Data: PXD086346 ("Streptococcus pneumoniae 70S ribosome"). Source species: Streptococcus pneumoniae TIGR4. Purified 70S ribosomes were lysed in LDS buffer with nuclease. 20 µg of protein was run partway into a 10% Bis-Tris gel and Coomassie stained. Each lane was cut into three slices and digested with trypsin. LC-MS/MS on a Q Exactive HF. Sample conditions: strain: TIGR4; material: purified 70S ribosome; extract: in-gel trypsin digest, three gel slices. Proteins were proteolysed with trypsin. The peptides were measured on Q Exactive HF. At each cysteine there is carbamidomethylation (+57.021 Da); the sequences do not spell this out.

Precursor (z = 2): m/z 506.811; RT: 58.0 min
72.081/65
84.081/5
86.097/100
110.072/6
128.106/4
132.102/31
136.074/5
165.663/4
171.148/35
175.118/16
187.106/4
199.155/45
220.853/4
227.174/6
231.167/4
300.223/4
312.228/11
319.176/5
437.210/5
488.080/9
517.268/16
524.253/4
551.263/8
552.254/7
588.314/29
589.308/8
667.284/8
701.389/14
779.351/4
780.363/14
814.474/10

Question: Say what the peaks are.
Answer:
175.118 → y1 +R
517.268 → y5
588.314 → y6 +A
701.389 → y7 +I
814.474 → y8 +L
312.228 → b3 +VVL
171.148 → a2
227.174 → internal LI
72.081 → V immonium
86.097 → L/I immonium

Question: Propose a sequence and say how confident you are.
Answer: VVLIAGGLDR 0.99

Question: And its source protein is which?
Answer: UDP-N-acetylmuramoylalanine--D-glutamate ligase (murD, Q97RU8), residues 349 to 358.

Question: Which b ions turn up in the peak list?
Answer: b3.